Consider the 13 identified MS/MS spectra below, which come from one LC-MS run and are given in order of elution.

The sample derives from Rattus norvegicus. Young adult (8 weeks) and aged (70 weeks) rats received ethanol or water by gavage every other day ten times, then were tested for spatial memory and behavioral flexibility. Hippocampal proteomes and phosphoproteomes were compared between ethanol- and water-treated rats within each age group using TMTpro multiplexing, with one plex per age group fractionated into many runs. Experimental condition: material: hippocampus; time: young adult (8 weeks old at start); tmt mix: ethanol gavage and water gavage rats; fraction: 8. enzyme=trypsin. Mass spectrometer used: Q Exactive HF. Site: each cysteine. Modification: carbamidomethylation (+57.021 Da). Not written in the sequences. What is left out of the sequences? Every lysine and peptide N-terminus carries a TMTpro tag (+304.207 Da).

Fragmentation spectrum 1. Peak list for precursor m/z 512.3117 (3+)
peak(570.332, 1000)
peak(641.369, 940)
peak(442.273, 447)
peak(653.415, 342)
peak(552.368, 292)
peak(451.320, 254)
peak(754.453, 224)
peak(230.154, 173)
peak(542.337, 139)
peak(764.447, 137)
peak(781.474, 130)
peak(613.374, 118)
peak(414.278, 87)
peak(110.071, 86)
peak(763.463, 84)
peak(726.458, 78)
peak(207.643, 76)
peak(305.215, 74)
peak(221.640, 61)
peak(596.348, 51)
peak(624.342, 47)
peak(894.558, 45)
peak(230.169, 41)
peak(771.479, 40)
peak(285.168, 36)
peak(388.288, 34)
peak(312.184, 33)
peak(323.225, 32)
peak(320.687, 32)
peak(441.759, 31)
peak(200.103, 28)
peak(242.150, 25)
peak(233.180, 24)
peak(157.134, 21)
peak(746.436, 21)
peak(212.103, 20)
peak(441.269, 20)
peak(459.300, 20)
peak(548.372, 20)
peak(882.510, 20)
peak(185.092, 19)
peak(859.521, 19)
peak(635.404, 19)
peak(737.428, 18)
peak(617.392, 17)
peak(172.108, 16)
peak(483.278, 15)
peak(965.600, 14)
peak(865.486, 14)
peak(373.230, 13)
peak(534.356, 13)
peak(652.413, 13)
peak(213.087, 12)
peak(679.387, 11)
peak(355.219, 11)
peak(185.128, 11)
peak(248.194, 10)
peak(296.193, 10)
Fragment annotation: y(1) = 451.320, y(2) = 552.368, y(3) = 653.415, y(4) = 781.474, y(5) = 894.558, y(6) = 965.600, b(1) = 442.273, b(1)++ = 221.640, b(2) = 570.332, b(3) = 641.369, b(4) = 754.453, b(5) = 882.510, b(5)++ = 441.759, y(2)-H2O = 534.356, y(3)-H2O = 635.404, y(4)-H2O = 763.463, y(4)-NH3 = 764.447, b(3)-NH3 = 624.342, b(3)-H2O++ = 312.184, b(4)-NH3 = 737.428, b(5)-NH3 = 865.486, b(6)-H2O++ = 483.278, a(1) = 414.278, a(2) = 542.337, a(3) = 613.374, a(4) = 726.458, internal AL-CO = 157.134, internal QA-CO = 172.108, internal AL = 185.128, internal QA = 200.103, internal LQ = 242.150, imm(H) = 110.071, cleaved tag = 305.215
Assignment: HQALQTTK
How sure: 99%
Bond coverage: 7 of 7; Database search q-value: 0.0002

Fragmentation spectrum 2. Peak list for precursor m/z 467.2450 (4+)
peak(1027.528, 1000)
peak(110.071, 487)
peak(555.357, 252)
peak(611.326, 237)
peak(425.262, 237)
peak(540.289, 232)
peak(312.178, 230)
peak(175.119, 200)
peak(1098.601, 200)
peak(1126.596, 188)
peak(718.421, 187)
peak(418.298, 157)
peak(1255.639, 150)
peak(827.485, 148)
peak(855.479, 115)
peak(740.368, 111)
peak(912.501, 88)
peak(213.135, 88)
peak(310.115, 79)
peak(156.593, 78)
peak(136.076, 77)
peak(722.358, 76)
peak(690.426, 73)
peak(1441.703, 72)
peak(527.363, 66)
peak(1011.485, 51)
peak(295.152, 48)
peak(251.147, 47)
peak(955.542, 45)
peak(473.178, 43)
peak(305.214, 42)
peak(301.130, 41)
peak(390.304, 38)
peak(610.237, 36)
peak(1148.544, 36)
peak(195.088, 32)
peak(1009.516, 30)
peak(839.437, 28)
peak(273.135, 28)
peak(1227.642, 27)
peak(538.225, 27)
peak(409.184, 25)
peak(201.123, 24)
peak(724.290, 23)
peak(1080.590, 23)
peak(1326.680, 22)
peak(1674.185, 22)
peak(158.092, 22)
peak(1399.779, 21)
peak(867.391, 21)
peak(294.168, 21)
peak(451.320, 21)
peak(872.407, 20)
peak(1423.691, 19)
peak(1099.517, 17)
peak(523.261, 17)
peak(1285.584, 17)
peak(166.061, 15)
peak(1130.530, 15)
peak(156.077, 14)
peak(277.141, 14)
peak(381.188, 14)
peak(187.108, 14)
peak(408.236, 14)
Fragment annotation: y(1) = 175.119, y(2) = 312.178, y(2)++ = 156.593, y(3) = 425.262, y(3)++ = 213.135, y(4) = 540.289, y(5) = 611.326, y(6) = 740.368, y(7) = 839.437, y(9) = 1011.485, y(10) = 1148.544, b(1) = 418.298, b(2) = 555.357, b(3) = 718.421, b(4) = 855.479, b(5) = 912.501, b(6) = 1027.528, b(7) = 1126.596, b(8) = 1255.639, b(9) = 1326.680, b(10) = 1441.703, y(1)-NH3 = 158.092, y(2)-H2O = 294.168, y(2)-NH3 = 295.152, y(3)-NH3 = 408.236, y(4)-NH3 = 523.261, y(6)-H2O = 722.358, y(10)-H2O = 1130.530, b(6)-H2O = 1009.516, b(10)-H2O = 1423.691, a(1) = 390.304, a(2) = 527.363, a(3) = 690.426, a(4) = 827.485, a(7) = 1098.601, a(8) = 1227.642, internal HG = 195.088, internal HY-CO = 273.135, internal HY = 301.130, internal HGD = 310.115, internal HGDV = 409.184, internal YHGD = 473.178, imm(H) = 110.071, imm(Y) = 136.076, cleaved tag = 305.214
Assignment: LHYHGDVEADLHR
How sure: 99%
Bond coverage: 12 of 12; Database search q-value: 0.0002

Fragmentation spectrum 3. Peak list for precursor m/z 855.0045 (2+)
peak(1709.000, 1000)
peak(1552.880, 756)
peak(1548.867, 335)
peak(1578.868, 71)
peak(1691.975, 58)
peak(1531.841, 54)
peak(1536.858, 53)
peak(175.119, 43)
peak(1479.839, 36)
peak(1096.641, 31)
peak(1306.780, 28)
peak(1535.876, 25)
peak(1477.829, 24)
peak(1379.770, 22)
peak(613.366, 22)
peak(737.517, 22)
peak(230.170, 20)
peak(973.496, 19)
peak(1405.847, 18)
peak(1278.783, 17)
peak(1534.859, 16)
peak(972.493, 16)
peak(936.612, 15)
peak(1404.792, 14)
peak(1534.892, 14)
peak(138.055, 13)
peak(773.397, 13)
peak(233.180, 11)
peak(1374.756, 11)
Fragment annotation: y(1) = 175.119, y(5) = 613.366, y(6) = 773.397, y(8) = 972.493, b(1) = 737.517, b(3) = 936.612, b(4) = 1096.641, b(6) = 1306.780, b(7) = 1405.847, b(8) = 1534.892, a(6) = 1278.783, prec = 1709.000, y(8) isotope = 973.496
Assignment: KAQCPIVER
How sure: 90%
Bond coverage: 6 of 8; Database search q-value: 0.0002

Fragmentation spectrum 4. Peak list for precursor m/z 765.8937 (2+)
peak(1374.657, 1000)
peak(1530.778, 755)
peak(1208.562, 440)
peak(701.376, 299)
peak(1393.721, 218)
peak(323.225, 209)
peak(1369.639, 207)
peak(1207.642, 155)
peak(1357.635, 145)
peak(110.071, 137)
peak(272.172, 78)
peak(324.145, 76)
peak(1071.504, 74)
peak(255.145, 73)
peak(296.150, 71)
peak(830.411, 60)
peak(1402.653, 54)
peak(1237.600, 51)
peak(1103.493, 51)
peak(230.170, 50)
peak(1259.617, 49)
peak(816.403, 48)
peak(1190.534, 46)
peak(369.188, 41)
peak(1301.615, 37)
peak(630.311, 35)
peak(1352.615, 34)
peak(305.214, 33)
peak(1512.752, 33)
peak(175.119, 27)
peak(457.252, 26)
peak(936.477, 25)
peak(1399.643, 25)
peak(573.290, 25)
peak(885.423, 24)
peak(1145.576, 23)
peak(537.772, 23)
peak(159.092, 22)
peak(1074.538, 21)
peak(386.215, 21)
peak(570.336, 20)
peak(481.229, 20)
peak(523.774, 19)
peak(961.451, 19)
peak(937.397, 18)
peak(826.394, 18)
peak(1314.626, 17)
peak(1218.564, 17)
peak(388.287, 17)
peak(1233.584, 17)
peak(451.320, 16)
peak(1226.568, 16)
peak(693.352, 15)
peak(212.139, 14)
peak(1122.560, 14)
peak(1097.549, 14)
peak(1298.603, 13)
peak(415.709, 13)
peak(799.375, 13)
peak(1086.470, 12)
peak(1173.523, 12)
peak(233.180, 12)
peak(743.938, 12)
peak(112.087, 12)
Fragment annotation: y(1) = 175.119, y(2) = 272.172, y(3) = 386.215, y(4) = 457.252, y(5) = 570.336, y(6) = 701.376, y(7) = 816.403, b(4) = 830.411, b(5) = 961.451, b(5)++ = 481.229, b(6) = 1074.538, b(6)++ = 537.772, b(7) = 1145.576, b(7)++ = 573.290, b(8) = 1259.617, b(8)++ = 630.311, y(2)-NH3 = 255.145, y(3)-NH3 = 369.188, y(7)-NH3 = 799.375, y(8)-H2O = 885.423, y(9)-H2O = 1071.504, prec = 1530.778, imm(H) = 110.071, imm(R-NH3) = 112.087, imm(W) = 159.092, cleaved tag = 305.214
Assignment: HWSDMLANPR
How sure: 99%
Bond coverage: 7 of 9; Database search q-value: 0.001

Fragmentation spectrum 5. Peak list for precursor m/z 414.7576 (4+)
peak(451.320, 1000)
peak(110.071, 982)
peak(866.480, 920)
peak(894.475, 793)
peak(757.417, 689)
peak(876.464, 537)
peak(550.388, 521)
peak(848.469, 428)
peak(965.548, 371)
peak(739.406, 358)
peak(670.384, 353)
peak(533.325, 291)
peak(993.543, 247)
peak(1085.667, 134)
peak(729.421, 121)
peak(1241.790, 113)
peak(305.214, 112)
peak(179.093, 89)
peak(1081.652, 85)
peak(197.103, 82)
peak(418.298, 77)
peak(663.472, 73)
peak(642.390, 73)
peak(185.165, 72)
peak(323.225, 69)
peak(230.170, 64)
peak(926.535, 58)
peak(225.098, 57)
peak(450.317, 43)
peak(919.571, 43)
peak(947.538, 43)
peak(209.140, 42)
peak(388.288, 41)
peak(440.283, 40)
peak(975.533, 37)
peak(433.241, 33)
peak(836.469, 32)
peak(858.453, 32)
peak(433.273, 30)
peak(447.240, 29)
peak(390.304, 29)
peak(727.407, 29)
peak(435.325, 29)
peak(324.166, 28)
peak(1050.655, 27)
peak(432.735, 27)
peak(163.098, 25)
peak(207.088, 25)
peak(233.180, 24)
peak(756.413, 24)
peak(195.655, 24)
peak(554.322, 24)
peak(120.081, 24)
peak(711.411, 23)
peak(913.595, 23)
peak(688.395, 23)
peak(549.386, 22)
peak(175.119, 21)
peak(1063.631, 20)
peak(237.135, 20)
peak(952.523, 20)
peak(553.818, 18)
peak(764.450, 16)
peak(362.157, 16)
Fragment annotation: y(1) = 451.320, y(2) = 550.388, y(3) = 663.472, b(1) = 418.298, b(2) = 533.325, b(3) = 670.384, b(4) = 757.417, b(5) = 894.475, b(6) = 993.543, b(7)++ = 553.818, b(4)-H2O = 739.406, b(5)-H2O = 876.464, b(6)-H2O = 975.533, a(1) = 390.304, a(3) = 642.390, a(4) = 729.421, a(5) = 866.480, a(6) = 965.548, internal HS-CO = 197.103, internal HS-H2O = 207.088, internal HV-CO = 209.140, internal HS = 225.098, internal HV = 237.135, internal SHV = 324.166, internal HSH = 362.157, imm(H) = 110.071, cleaved tag = 305.214, b(7)++ isotope = 554.322
Assignment: IDHSHVLVK
How sure: 99%
Bond coverage: 8 of 8; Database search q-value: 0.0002

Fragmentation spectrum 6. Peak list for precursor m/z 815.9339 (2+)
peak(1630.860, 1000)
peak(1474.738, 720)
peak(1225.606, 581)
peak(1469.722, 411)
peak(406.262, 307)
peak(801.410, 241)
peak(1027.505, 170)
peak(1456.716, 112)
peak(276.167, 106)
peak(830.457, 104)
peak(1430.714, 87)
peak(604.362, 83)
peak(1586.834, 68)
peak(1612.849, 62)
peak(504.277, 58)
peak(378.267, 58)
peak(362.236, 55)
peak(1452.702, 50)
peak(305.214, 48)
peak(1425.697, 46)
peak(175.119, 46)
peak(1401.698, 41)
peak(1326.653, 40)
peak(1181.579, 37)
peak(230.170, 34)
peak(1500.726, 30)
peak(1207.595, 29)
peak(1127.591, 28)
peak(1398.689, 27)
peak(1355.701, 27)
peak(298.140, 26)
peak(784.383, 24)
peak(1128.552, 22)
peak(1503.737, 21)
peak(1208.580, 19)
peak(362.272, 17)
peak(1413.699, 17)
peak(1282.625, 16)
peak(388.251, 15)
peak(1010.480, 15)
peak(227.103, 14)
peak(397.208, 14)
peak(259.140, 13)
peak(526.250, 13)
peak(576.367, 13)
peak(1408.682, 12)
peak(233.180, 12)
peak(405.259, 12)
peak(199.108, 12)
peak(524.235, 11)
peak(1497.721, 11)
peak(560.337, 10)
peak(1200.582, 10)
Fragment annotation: y(1) = 175.119, y(2) = 276.167, y(4) = 504.277, y(7) = 801.410, y(9) = 1027.505, y(10) = 1128.552, y(11) = 1225.606, b(1) = 406.262, b(3) = 604.362, b(5) = 830.457, b(8) = 1127.591, b(10) = 1355.701, y(2)-NH3 = 259.140, y(7)-NH3 = 784.383, y(9)-NH3 = 1010.480, y(11)-H2O = 1207.595, y(11)-NH3 = 1208.580, a(1) = 378.267, a(3) = 576.367, prec = 1630.860, internal EPA = 298.140, internal PAEV = 397.208, internal PEPAE = 524.235, internal PAEVE = 526.250, cleaved tag = 305.214
Assignment: TPTPEPAEVETR
How sure: 99%
Bond coverage: 7 of 11; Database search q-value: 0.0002

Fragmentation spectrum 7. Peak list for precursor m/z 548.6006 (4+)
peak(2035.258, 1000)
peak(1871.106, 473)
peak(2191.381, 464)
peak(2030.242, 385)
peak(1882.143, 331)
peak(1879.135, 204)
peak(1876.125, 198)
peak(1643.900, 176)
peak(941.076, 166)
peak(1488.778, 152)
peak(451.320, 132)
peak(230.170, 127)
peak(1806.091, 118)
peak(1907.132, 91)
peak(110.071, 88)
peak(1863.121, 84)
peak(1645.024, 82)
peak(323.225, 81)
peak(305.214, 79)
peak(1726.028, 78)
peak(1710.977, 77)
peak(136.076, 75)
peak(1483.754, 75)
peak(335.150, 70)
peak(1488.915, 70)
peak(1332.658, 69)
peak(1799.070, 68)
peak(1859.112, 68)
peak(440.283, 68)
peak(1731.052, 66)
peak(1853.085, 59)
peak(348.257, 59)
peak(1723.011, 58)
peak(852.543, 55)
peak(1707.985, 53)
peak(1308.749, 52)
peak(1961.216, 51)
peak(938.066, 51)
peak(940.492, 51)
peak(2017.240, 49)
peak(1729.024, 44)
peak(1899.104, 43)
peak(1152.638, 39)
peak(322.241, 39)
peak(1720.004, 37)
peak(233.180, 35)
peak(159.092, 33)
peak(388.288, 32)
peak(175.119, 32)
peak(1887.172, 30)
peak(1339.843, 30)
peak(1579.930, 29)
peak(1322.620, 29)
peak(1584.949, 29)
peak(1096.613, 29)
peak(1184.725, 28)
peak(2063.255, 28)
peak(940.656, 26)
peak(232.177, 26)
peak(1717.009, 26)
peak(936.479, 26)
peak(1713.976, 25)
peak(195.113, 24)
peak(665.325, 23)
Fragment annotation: y(1) = 451.320, y(6) = 1339.843, b(2) = 852.543, b(4) = 1096.613, prec = 2191.381, cleaved tag = 305.214
Assignment: KDEDVLKK
How sure: 90%
Bond coverage: 3 of 7; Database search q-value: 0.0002

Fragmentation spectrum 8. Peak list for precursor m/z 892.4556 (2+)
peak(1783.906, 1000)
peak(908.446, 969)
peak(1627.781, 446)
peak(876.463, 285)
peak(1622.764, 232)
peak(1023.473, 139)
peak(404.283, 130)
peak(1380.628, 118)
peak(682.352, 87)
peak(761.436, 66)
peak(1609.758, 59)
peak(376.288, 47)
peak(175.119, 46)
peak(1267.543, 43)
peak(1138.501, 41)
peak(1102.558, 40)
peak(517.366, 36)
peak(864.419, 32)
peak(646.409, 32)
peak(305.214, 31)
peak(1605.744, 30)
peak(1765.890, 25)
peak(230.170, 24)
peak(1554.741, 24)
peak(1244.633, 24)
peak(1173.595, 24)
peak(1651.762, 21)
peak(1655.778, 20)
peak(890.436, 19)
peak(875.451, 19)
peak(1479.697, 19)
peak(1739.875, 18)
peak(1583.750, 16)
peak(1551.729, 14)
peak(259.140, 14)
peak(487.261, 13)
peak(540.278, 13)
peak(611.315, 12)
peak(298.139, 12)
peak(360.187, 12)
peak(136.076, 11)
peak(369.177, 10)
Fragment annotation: y(1) = 175.119, y(4) = 540.278, y(5) = 611.315, y(6) = 682.352, y(8) = 908.446, y(9) = 1023.473, y(10) = 1138.501, y(11) = 1267.543, y(12) = 1380.628, b(1) = 404.283, b(2) = 517.366, b(3) = 646.409, b(4) = 761.436, b(5) = 876.463, b(7) = 1102.558, b(8) = 1173.595, b(9) = 1244.633, y(2)-NH3 = 259.140, y(3)-NH3 = 360.187, y(8)-H2O = 890.436, a(1) = 376.288, prec = 1783.906, internal PEA = 298.139, internal PEAA = 369.177, imm(Y) = 136.076, cleaved tag = 305.214
Assignment: VLEDDPEAAYTTR
How sure: 99%
Bond coverage: 9 of 12; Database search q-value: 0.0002

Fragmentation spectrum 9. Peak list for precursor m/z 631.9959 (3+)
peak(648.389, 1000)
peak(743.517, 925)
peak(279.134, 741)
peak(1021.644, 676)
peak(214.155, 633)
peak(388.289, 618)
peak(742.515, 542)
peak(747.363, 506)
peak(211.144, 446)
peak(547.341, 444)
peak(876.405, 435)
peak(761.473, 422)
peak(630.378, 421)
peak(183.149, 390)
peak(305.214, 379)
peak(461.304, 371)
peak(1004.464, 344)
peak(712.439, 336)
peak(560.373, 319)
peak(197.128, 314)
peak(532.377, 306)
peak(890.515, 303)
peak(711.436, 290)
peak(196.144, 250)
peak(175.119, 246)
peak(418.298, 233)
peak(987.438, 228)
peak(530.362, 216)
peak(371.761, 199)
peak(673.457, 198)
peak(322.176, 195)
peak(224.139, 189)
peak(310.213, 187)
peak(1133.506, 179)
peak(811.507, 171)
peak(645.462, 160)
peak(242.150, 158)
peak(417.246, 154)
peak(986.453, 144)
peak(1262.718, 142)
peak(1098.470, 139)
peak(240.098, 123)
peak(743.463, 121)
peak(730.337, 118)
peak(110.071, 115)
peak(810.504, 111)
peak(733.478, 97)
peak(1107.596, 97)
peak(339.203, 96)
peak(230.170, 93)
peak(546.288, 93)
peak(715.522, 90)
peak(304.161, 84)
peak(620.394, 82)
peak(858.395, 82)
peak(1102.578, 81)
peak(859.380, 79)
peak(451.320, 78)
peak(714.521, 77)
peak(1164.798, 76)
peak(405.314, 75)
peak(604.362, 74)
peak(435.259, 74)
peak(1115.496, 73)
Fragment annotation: y(1) = 175.119, y(2) = 304.161, y(3) = 417.246, y(4) = 546.288, y(6) = 747.363, y(7) = 876.405, y(8) = 1004.464, y(9) = 1133.506, b(1) = 418.298, b(2) = 547.341, b(3) = 648.389, b(4) = 761.473, b(5) = 890.515, y(6)-NH3 = 730.337, y(7)-H2O = 858.395, y(7)-NH3 = 859.380, y(8)-H2O = 986.453, y(8)-NH3 = 987.438, y(9)-H2O = 1115.496, b(3)-H2O = 630.378, b(4)-H2O = 743.463, a(3) = 620.394, a(4) = 733.478, cleaved tag = 305.214
Assignment: LETLEQENSELER
How sure: 99%
Bond coverage: 11 of 12; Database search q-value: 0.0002

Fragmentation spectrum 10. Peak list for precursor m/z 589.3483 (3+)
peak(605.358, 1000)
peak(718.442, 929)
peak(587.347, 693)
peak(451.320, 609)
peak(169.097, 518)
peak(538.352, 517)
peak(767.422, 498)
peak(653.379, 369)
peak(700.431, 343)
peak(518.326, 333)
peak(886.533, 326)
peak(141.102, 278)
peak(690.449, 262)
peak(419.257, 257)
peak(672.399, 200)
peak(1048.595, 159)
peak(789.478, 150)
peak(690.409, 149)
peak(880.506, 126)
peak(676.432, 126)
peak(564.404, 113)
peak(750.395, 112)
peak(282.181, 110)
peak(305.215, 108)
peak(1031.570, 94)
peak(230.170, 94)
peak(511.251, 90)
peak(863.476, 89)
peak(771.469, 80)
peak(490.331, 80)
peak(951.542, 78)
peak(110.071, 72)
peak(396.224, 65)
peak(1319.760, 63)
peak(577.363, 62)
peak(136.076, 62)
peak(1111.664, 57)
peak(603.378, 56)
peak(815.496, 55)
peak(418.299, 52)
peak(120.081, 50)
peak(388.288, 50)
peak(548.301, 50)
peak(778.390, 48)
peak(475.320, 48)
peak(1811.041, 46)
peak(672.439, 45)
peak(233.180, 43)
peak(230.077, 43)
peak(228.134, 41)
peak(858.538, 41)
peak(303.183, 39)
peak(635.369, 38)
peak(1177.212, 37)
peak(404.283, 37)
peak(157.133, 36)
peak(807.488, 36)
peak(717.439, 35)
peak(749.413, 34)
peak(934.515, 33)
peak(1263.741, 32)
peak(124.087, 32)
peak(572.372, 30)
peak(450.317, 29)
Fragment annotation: y(1) = 451.320, y(2) = 538.352, y(3) = 653.379, y(4) = 767.422, y(5) = 880.506, y(6) = 951.542, y(7) = 1048.595, b(1) = 419.257, b(2) = 518.326, b(3) = 605.358, b(4) = 718.442, b(5) = 815.496, b(6) = 886.533, y(3)-H2O = 635.369, y(4)-H2O = 749.413, y(4)-NH3 = 750.395, y(5)-NH3 = 863.476, y(6)-NH3 = 934.515, y(7)-NH3 = 1031.570, b(3)-H2O = 587.347, b(4)-H2O = 700.431, a(2) = 490.331, a(3) = 577.363, a(4) = 690.449, a(6) = 858.538, internal PA-CO = 141.102, internal PA = 169.097, internal LN = 228.134, internal ND = 230.077, internal IPA = 282.181, internal PALN = 396.224, internal PALND = 511.251, cleaved tag = 305.215
Assignment: NVSIPALNDSK
How sure: 99%
Bond coverage: 10 of 10; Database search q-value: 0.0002

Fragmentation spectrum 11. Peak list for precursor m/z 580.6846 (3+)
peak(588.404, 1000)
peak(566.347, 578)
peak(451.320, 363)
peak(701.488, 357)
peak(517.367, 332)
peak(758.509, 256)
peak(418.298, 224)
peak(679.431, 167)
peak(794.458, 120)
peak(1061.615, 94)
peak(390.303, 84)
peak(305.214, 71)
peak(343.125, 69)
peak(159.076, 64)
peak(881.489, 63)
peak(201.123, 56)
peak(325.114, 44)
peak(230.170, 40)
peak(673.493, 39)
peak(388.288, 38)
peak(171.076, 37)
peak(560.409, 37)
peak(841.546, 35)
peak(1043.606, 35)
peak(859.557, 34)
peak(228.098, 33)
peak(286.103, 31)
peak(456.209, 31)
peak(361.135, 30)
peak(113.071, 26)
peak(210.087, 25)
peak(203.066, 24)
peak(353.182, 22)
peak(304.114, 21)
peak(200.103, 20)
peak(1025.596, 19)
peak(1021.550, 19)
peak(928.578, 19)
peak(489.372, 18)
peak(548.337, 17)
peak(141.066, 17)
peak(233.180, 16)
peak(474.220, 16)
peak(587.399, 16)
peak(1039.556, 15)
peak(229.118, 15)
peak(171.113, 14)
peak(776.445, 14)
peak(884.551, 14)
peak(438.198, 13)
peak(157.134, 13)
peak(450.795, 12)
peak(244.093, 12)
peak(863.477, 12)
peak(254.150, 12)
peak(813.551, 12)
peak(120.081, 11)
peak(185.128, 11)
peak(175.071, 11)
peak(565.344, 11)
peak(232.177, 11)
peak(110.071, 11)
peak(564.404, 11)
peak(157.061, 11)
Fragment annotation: y(1) = 451.320, y(2) = 566.347, y(3) = 679.431, y(4) = 794.458, y(5) = 881.489, y(7) = 1039.556, b(1) = 418.298, b(2) = 517.367, b(3) = 588.404, b(4) = 701.488, b(5) = 758.509, b(6) = 859.557, b(8) = 1061.615, y(2)-H2O = 548.337, y(4)-H2O = 776.445, y(5)-H2O = 863.477, y(7)-H2O = 1021.550, b(6)-H2O = 841.546, b(7)-H2O = 928.578, b(8)-H2O = 1043.606, a(1) = 390.303, a(2) = 489.372, a(3) = 560.409, a(4) = 673.493, internal GT-H2O = 141.066, internal AI-CO = 157.134, internal GT = 159.076, internal VA = 171.113, internal SD-CO = 175.071, internal AI = 185.128, internal DL-CO = 201.123, internal SD = 203.066, internal DL = 229.118, internal TSD-H2O = 286.103, internal TSD = 304.114, internal GTSD = 361.135, cleaved tag = 305.214
Assignment: IVAIGTSDLDK
How sure: 99%
Bond coverage: 10 of 10; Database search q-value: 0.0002

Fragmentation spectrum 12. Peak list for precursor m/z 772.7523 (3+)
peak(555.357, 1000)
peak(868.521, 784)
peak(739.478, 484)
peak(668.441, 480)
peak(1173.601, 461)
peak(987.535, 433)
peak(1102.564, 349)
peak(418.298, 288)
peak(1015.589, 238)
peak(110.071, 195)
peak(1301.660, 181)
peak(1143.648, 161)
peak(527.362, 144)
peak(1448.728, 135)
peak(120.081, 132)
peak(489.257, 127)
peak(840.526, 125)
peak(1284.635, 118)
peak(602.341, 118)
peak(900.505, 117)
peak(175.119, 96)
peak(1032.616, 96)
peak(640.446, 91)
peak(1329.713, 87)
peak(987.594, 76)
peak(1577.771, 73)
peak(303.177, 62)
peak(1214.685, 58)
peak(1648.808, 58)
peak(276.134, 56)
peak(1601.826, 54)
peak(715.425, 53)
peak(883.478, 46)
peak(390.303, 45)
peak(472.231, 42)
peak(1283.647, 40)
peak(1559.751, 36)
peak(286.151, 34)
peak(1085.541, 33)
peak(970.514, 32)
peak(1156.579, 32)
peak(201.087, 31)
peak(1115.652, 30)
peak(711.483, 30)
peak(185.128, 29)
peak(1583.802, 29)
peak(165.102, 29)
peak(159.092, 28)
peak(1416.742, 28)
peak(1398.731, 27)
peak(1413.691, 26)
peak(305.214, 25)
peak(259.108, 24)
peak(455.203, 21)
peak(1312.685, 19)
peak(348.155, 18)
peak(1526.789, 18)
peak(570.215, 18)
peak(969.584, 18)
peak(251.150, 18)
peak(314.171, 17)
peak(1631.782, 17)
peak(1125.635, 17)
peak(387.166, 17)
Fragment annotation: y(1) = 175.119, y(2) = 303.177, y(3) = 489.257, y(4) = 602.341, y(5) = 715.425, y(7) = 900.505, y(8) = 987.535, y(9) = 1102.564, y(10) = 1173.601, y(11) = 1301.660, y(12) = 1448.728, y(13) = 1577.771, y(14) = 1648.808, b(1) = 418.298, b(2) = 555.357, b(3) = 668.441, b(4) = 739.478, b(5) = 868.521, b(6) = 1015.589, b(7) = 1143.648, b(8) = 1214.685, b(9) = 1329.713, b(10) = 1416.742, b(12) = 1601.826, y(2)-NH3 = 286.151, y(3)-NH3 = 472.231, y(7)-NH3 = 883.478, y(8)-NH3 = 970.514, y(9)-NH3 = 1085.541, y(10)-NH3 = 1156.579, y(11)-H2O = 1283.647, y(11)-NH3 = 1284.635, y(13)-H2O = 1559.751, y(14)-NH3 = 1631.782, b(7)-H2O = 1125.635, b(9)-NH3 = 1312.685, b(10)-H2O = 1398.731, b(11)-H2O = 1526.789, b(12)-H2O = 1583.802, a(1) = 390.303, a(2) = 527.362, a(3) = 640.446, a(4) = 711.483, a(5) = 840.526, a(6) = 987.594, a(7) = 1115.652, internal LA = 185.128, internal AE = 201.087, internal HL = 251.150, internal FQ = 276.134, internal LAE = 314.171, internal AEF = 348.155, imm(H) = 110.071, imm(F) = 120.081, imm(W) = 159.092, cleaved tag = 305.214
Assignment: LHLAEFQADSQGLLWQR
How sure: 99%
Bond coverage: 15 of 16; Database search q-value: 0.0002

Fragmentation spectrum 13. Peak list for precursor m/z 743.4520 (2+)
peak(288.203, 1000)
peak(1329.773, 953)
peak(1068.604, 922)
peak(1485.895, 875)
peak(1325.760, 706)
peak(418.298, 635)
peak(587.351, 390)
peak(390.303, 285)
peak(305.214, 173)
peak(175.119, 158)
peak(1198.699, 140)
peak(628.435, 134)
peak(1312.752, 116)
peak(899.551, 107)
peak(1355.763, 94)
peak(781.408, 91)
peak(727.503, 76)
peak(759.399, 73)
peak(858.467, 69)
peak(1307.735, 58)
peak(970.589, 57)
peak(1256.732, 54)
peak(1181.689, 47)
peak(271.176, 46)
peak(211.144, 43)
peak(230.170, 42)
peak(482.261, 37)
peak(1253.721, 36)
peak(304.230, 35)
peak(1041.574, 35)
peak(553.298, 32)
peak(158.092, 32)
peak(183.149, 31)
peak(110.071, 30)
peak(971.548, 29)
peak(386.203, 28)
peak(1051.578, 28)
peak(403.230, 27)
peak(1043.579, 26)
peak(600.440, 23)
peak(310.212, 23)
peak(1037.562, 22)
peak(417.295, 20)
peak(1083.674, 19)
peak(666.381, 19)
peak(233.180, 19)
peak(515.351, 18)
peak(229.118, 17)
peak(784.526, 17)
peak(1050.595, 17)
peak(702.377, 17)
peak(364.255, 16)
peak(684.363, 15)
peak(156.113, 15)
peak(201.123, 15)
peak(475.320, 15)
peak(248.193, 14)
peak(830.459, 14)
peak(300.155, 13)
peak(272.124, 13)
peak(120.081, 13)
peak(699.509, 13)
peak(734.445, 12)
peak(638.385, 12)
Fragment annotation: y(1) = 175.119, y(2) = 288.203, y(3) = 403.230, y(5) = 587.351, y(6) = 702.377, y(7) = 759.399, y(8) = 858.467, y(9) = 971.548, y(10) = 1068.604, b(1) = 418.298, b(2) = 515.351, b(3) = 628.435, b(4) = 727.503, b(5) = 784.526, b(6) = 899.551, b(7) = 970.589, b(8) = 1083.674, b(9) = 1198.699, y(1)-NH3 = 158.092, y(2)-NH3 = 271.176, y(3)-NH3 = 386.203, y(6)-H2O = 684.363, y(10)-H2O = 1050.595, y(10)-NH3 = 1051.578, a(1) = 390.303, a(3) = 600.440, a(4) = 699.509, prec-H2O++ = 734.445, prec = 1485.895, internal PL-CO = 183.149, internal ID-CO = 201.123, internal PL = 211.144, internal ID = 229.118, internal VGD = 272.124, internal DAI = 300.155, internal PLV = 310.212, internal PLVGD = 482.261, internal PLVGDA = 553.298, cleaved tag = 305.214
Assignment: LPLVGDAIDLR
How sure: 99%
Bond coverage: 10 of 10; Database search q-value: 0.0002